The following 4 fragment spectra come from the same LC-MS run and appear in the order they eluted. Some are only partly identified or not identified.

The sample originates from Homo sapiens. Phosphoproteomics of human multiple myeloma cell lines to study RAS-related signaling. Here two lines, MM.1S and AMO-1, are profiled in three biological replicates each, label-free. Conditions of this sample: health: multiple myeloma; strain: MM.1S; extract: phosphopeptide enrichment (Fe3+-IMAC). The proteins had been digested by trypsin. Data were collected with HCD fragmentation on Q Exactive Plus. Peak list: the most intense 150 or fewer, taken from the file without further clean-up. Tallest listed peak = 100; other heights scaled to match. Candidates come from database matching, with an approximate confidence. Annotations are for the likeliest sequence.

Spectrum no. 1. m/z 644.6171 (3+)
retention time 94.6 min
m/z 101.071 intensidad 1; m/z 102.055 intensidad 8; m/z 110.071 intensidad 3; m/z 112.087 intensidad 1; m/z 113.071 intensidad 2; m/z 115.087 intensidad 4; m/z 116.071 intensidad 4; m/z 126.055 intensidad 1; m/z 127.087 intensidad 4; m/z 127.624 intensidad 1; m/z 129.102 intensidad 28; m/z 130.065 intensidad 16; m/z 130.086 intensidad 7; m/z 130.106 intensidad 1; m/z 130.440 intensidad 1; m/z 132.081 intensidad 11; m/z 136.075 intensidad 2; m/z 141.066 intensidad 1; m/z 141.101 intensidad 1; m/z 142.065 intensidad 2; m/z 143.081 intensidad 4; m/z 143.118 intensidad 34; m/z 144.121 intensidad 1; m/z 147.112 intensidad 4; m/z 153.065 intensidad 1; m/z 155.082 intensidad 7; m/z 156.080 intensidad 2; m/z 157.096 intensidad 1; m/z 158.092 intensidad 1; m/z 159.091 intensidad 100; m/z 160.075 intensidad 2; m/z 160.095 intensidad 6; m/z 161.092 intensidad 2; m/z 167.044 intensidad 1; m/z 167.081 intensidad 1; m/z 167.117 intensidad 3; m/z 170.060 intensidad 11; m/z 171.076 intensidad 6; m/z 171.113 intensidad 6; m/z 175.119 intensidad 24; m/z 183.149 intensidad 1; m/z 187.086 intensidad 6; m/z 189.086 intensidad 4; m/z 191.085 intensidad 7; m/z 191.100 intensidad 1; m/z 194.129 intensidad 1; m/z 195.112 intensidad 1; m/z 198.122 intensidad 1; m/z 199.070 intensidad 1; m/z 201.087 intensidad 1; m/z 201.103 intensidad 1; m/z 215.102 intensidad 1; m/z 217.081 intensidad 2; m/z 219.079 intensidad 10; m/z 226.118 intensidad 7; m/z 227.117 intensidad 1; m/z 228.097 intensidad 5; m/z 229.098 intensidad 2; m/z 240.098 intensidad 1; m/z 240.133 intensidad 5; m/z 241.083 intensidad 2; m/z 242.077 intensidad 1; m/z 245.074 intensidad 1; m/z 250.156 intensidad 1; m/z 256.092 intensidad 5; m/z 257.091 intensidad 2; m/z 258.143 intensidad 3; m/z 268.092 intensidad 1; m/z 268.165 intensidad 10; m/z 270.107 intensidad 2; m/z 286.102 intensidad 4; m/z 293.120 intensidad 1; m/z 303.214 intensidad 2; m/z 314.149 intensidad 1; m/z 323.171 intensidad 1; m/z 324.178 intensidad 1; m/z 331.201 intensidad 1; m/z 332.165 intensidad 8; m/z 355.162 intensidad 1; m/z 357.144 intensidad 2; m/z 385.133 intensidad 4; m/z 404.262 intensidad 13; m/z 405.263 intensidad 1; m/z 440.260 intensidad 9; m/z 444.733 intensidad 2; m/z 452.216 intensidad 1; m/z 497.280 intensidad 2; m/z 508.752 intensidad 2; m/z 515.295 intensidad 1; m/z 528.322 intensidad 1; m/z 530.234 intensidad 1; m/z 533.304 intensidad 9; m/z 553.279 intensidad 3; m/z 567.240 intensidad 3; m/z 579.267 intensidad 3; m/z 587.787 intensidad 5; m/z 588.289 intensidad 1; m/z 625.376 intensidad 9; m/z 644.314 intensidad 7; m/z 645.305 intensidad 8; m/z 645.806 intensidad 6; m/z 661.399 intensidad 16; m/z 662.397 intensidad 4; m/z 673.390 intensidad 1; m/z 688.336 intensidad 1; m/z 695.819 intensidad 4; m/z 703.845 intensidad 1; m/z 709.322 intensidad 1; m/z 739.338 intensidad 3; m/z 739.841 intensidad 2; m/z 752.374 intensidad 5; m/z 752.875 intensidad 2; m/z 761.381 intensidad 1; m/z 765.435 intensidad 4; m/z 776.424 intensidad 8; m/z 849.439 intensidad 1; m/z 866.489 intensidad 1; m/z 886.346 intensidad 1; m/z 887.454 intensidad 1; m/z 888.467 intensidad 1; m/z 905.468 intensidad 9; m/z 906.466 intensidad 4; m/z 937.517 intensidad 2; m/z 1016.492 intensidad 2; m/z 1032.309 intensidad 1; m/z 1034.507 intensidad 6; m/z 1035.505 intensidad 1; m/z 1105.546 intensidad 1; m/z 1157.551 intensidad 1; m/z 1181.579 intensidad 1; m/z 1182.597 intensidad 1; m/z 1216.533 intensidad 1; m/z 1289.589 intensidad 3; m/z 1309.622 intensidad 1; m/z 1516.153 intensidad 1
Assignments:
  102.055 immonium E
  112.087 immonium R-NH3
  143.118 a2
  144.121 a2 isotope
  158.092 y1-NH3
  159.091 immonium W
  160.095 immonium W isotope
  161.092 int(ST-CO)
  171.076 int(ST-H2O)
  171.113 b2
  175.119 y1
  189.086 int(ST)
  199.070 int(TD-H2O)
  201.087 int(AE)
  217.081 int(TD)
  240.133 int(KE-H2O)
  258.143 int(KE)
  303.214 y2
  331.201 y5++
  404.262 y3
  405.263 y3 isotope
  508.752 y8-H2O++
  515.295 y4-H2O
  533.304 y4
  553.279 y9++
  587.787 y10-H3PO4++
  588.289 y10-H3PO4++ isotope
  661.399 y5
  662.397 y5 isotope
  695.819 y12-H3PO4++
  739.338 y13-H3PO4++
  739.841 y13-H3PO4++ isotope
  776.424 y6
  887.454 y7-H2O
  905.468 y7
  906.466 y7 isotope
  1016.492 y8-H2O
  1034.507 y8
  1035.505 y8 isotope
  1105.546 y9
  1289.589 y11-H3PO4
Candidates, best first:
1. GLWSTDS(ph)AEEDKETKR	fairly confident
2. GLWST(ph)DSAEEDKETKR	doubtful
The fragments leave the site open.
Formula: C77H123N22O34P; Protein match: M-phase phosphoprotein 8 (MPHOSPH8, Q99549); Residues: 397-412

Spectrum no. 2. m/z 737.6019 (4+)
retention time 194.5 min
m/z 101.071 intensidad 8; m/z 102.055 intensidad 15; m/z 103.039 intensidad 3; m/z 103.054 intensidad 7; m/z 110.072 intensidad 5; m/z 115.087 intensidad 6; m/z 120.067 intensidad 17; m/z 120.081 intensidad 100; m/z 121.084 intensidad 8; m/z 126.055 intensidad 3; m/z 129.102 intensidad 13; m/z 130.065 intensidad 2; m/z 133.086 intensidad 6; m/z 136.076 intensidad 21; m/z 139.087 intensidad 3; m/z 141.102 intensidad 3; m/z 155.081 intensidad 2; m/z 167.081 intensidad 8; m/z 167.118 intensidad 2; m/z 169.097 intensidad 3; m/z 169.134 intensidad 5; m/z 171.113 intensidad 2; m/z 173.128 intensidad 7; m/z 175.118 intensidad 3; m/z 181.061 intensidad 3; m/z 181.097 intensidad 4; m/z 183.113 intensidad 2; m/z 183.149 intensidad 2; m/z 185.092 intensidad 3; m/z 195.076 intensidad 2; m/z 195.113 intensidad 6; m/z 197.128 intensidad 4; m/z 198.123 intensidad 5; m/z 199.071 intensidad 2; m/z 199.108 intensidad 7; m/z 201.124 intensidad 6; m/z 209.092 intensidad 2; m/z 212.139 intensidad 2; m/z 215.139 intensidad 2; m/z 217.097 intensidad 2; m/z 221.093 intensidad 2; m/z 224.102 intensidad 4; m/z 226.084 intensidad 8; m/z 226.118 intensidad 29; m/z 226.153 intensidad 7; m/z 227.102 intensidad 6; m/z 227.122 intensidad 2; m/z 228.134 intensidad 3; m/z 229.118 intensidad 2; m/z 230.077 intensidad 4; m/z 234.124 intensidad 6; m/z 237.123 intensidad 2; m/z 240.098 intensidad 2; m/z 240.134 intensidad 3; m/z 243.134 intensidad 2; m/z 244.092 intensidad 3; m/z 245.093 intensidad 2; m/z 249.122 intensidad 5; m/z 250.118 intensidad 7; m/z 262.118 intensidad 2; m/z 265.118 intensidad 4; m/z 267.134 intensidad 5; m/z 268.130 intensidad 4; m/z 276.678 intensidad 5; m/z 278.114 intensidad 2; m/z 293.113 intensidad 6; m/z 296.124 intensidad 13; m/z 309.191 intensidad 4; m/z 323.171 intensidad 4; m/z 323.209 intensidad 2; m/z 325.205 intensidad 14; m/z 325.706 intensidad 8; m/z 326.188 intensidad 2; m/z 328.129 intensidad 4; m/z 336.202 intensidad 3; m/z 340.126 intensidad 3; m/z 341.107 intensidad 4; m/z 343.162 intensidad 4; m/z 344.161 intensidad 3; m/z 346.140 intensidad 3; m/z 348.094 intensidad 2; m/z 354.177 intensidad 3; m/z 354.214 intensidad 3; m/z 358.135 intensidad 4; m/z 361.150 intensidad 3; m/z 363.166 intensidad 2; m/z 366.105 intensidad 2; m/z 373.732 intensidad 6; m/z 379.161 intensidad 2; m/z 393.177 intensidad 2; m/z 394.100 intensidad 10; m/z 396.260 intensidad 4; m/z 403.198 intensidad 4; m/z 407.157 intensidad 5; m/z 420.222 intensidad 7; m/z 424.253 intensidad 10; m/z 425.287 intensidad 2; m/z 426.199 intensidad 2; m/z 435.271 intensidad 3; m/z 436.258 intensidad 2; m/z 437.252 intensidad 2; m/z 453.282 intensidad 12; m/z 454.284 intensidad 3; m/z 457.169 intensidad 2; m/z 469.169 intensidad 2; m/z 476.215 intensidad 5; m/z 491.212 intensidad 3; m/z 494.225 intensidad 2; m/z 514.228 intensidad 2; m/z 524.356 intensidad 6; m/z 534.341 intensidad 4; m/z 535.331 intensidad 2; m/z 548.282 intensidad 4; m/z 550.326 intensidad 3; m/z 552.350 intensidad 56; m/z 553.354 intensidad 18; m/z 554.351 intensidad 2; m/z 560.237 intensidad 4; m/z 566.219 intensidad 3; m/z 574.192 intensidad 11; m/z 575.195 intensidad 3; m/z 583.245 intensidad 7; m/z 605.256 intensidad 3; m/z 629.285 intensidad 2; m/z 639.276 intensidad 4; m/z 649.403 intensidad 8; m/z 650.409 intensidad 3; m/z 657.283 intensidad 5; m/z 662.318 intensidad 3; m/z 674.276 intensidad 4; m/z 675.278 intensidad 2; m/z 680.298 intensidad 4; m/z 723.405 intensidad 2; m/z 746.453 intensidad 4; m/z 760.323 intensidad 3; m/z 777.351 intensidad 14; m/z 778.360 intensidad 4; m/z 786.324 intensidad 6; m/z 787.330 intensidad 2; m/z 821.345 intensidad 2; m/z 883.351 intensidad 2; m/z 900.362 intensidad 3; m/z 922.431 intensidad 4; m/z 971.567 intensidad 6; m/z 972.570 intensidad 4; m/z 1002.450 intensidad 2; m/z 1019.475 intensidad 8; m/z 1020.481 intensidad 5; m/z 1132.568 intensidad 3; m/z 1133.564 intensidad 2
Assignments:
  101.071 immonium Q
  102.055 y1-H2O
  120.067 y1
  120.081 immonium F
  121.084 immonium F isotope
  136.076 immonium Y
  167.118 int(PP-CO)
  169.097 b3-NH3++
  169.134 int(VP-CO)
  171.113 int(PT-CO)
  181.097 int(PT-H2O)
  195.113 int(PP)
  197.128 int(VP)
  198.123 int(PQ-CO)
  199.108 int(PT)
  201.124 int(DL-CO)
  209.092 int(PE-H2O)
  215.139 int(LE-CO)
  226.084 int(EN-H2O)
  226.118 int(PQ)
  226.153 b2
  227.102 int(PE)
  227.122 int(PQ) isotope
  228.134 int(QV)
  229.118 int(DL)
  230.077 int(ND)
  234.124 int(NF-CO)
  237.123 int(TY-CO)
  243.134 int(LE)
  244.092 int(EN)
  249.122 y2-H2O
  262.118 int(NF)
  265.118 int(TY)
  267.134 y2
  276.678 b5++
  293.113 int(YE)
  323.171 int(PPQ)
  325.205 b6++
  325.706 b6++ isotope
  336.202 b3-H2O
  343.162 int(NDL)
  348.094 int(S(ph)PT-H2O)
  354.177 int(PQQ)
  354.214 b3
  358.135 int(QND)
  363.166 y3-H2O
  366.105 int(S(ph)PT)
  373.732 b7++
  394.100 int(PES(ph))
  407.157 int(YEN)
  420.222 int(PPPQ)
  424.253 int(PQVV)
  425.287 a4
  435.271 b4-H2O
  436.258 b4-NH3
  453.282 b4
  454.284 b4 isotope
  491.212 int(PTYE)
  524.356 a5
  534.341 b5-H2O
  535.331 b5-NH3
  548.282 int(PPPQQ)
  552.350 b5
  553.354 b5 isotope
  583.245 int(PQQND)
  605.256 int(PTYEN)
  649.403 b6
  650.409 b6 isotope
  680.298 int(PPQQND)
  746.453 b7
  971.567 b9
  972.570 b9 isotope
Candidates, best first:
1. KPQVVPPPQQNDLEIPES(ph)PTYENFT	leaning
2. KPQVVPPPQQNDLEIPESPT(ph)YENFT	doubtful
3. KPQVVPPPQQNDLEIPESPTY(ph)ENFT	doubtful
The fragments leave the site open.
Protein match: T-lymphocyte surface antigen Ly-9 (LY9, Q9HBG7); Residues: 631-655

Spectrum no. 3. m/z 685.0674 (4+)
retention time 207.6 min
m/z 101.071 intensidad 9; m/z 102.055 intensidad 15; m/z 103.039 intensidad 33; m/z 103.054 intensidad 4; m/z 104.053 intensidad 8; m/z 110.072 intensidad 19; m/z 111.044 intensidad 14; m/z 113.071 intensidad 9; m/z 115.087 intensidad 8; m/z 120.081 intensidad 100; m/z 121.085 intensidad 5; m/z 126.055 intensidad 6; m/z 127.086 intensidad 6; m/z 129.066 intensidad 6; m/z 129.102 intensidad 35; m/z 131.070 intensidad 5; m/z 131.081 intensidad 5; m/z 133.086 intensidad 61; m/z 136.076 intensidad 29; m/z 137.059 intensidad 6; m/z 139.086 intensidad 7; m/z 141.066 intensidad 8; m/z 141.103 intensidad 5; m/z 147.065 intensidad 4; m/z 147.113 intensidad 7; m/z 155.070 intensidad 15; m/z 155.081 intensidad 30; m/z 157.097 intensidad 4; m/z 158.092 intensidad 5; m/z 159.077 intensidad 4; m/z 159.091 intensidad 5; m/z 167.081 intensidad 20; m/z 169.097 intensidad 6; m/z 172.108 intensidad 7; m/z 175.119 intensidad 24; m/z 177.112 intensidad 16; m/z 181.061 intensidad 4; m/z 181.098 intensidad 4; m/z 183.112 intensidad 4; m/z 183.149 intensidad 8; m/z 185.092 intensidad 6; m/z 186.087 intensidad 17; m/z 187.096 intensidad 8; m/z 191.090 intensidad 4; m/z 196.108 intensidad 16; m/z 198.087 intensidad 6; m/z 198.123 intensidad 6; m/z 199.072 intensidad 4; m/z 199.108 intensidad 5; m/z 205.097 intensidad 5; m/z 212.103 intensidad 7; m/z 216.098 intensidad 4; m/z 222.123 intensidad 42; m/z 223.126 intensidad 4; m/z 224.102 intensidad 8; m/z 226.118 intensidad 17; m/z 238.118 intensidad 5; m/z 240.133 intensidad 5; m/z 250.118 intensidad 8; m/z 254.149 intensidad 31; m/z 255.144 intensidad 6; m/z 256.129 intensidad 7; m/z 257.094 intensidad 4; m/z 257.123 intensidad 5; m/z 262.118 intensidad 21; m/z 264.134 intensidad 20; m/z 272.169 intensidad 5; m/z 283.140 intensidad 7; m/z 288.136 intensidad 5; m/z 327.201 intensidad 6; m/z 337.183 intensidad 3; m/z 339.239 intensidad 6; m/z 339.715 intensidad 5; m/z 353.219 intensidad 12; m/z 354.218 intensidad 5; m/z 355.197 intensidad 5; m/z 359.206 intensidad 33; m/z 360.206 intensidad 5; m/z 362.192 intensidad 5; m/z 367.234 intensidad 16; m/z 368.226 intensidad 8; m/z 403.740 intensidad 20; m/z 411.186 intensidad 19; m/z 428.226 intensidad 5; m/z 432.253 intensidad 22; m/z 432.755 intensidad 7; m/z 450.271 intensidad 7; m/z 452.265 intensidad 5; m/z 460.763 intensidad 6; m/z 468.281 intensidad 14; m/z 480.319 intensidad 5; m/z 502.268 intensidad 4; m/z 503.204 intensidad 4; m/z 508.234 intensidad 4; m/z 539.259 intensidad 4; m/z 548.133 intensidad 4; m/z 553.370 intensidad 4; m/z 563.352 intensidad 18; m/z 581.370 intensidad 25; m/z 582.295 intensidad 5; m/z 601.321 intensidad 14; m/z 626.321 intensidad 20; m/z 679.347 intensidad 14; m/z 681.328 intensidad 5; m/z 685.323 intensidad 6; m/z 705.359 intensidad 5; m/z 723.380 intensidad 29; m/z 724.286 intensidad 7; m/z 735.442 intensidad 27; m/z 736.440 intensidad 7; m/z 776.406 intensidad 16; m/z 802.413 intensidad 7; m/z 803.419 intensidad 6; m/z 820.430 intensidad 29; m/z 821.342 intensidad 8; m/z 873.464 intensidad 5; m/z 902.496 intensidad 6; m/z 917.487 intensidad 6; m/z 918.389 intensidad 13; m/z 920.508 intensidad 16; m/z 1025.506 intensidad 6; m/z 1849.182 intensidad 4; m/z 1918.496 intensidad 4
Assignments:
  104.053 immonium M
  120.081 immonium F
  121.085 immonium F isotope
  158.092 y1-NH3
  175.119 y1
  181.098 b2-H2O
  186.087 int(GAG)
  199.108 b2
  226.118 int(PGA)
  238.118 b3-H2O
  254.149 int(PGV)
  256.129 b3
  257.123 int(AGGA)
  262.118 int(GFG)
  283.140 int(PGAG)
  327.201 a4
  337.183 b4-H2O
  355.197 b4
  359.206 y3
  360.206 y3 isotope
  362.192 y7-H3PO4++
  367.234 int(PGVL)
  411.186 y7++
  428.226 y4-H3PO4
  450.271 b5-H2O
  468.281 b5
  480.319 int(PGVLL)
  508.234 y9++
  553.370 a6
  563.352 b6-H2O
  581.370 b6
  626.321 y6-H3PO4
  723.380 y7-H3PO4
  735.442 b8
  736.440 b8 isotope
  820.430 y8-H3PO4
  821.342 y7
  902.496 b11-H2O
  917.487 y9-H3PO4
  920.508 b11
Candidates, best first:
1. TPGVLLPGAGGAAGFGMTS(ph)PPPPTS(ph)PSR	leaning
2. TPGVLLPGAGGAAGFGMT(ph)SPPPPTS(ph)PSR	doubtful
The fragments leave the site open.

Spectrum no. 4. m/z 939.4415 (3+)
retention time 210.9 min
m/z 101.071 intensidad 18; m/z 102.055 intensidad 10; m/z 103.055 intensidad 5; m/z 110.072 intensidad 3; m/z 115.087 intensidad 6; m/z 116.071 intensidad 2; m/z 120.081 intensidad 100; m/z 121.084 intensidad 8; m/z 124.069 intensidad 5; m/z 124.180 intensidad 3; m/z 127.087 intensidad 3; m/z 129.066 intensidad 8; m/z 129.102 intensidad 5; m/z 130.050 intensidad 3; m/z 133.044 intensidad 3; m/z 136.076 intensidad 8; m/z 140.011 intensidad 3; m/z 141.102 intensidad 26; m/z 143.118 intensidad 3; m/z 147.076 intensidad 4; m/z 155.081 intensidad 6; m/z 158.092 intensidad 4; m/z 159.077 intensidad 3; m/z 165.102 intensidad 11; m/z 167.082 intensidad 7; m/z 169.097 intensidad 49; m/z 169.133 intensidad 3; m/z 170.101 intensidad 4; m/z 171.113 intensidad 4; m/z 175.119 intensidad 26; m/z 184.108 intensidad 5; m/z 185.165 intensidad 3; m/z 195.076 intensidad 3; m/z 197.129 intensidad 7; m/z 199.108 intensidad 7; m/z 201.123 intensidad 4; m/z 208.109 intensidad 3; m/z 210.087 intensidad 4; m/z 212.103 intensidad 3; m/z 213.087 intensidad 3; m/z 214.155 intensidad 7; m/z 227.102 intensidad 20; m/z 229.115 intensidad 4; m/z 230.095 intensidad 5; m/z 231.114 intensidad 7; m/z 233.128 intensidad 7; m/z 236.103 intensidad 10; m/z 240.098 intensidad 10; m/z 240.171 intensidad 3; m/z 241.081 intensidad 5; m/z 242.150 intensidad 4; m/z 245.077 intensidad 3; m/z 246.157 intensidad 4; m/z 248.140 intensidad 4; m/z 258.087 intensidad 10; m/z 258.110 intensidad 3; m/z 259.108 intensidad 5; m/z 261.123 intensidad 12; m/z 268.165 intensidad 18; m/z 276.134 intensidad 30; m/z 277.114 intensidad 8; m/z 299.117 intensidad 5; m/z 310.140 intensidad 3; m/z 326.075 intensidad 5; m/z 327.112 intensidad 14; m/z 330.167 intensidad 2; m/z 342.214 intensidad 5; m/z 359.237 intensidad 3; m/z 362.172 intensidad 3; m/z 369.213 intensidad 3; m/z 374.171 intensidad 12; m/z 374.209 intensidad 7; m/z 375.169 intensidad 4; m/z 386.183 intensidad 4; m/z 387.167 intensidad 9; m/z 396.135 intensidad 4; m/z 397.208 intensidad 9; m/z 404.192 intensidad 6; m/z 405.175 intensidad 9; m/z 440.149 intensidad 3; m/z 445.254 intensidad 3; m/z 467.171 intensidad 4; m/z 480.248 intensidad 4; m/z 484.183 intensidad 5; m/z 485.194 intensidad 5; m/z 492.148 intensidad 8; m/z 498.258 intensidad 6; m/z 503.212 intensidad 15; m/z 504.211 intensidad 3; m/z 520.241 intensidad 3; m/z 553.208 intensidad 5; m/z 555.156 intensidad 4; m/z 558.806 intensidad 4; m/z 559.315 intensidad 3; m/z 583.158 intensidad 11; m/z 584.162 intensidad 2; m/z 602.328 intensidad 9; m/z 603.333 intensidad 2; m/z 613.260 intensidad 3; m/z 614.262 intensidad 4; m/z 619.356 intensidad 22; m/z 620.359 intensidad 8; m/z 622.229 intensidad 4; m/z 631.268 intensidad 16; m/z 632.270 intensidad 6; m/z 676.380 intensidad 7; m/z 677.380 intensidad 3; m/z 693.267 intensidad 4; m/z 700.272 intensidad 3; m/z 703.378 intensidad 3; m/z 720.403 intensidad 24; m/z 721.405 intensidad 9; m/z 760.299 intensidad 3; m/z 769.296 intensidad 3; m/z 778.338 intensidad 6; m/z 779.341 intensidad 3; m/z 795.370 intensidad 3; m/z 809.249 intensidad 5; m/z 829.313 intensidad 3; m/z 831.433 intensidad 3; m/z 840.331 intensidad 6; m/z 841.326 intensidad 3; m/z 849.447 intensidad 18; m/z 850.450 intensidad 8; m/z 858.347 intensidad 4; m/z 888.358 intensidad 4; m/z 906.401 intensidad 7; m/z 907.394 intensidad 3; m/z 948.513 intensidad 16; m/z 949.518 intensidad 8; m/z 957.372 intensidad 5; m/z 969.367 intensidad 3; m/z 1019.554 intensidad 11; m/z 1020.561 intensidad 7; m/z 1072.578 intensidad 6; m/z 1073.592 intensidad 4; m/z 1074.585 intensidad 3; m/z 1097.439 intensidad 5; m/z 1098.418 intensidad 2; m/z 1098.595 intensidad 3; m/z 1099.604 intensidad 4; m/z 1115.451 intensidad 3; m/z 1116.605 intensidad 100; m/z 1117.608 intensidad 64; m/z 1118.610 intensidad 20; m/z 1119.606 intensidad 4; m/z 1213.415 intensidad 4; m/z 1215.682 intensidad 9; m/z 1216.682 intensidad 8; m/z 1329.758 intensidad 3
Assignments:
  101.071 immonium Q
  102.055 immonium E
  120.081 immonium F
  121.084 immonium F isotope
  133.044 immonium C(cam)
  136.076 immonium Y
  158.092 y1-NH3
  159.077 b2
  175.119 y1
  246.157 y2
  268.165 int(VPA)
  326.075 b3
  330.167 int(VET)
  342.214 y3-NH3
  359.237 y3
  362.172 int(TPY)
  374.171 int(PEF)
  374.209 int(PYL)
  387.167 int(FEQ-H2O)
  397.208 int(PAVE)
  404.192 int(QFQ)
  405.175 int(FEQ)
  484.183 int(PC(cam)PE)
  498.258 int(PAVET)
  503.212 int(PEFE)
  504.211 int(PEFE) isotope
  558.806 y10++
  583.158 b5
  584.162 b5 isotope
  602.328 y5-NH3
  603.333 y5-NH3 isotope
  619.356 y5
  620.359 y5 isotope
  631.268 int(PEFEQ)
  632.270 int(PEFEQ) isotope
  703.378 y6-NH3
  720.403 y6
  721.405 y6 isotope
  760.299 int(PC(cam)PEFE)
  778.338 int(PEFEQF)
  779.341 int(PEFEQF) isotope
  809.249 b7
  831.433 y7-H2O
  849.447 y7
  850.450 y7 isotope
  858.347 b8-H3PO4
  948.513 y8
  949.518 y8 isotope
  1019.554 y9
  1020.561 y9 isotope
  1098.595 y10-H2O
  1099.604 y10-H2O isotope
  1115.451 b10-H3PO4
  1116.605 y10
  1117.608 y10 isotope
  1118.610 y10 2nd isotope
  1119.606 y10 3rd isotope
  1213.415 b10
  1215.682 y11
  1216.682 y11 isotope
Candidates, best first:
1. ASS(ph)PC(cam)PEFEQFQIVPAVETPYLAR	leaning
2. AS(ph)SPC(cam)PEFEQFQIVPAVETPYLAR	doubtful
The fragments leave the site open.
Protein match: Kinesin-like protein KIF1B (KIF1B, O60333); Residues: 1657-1680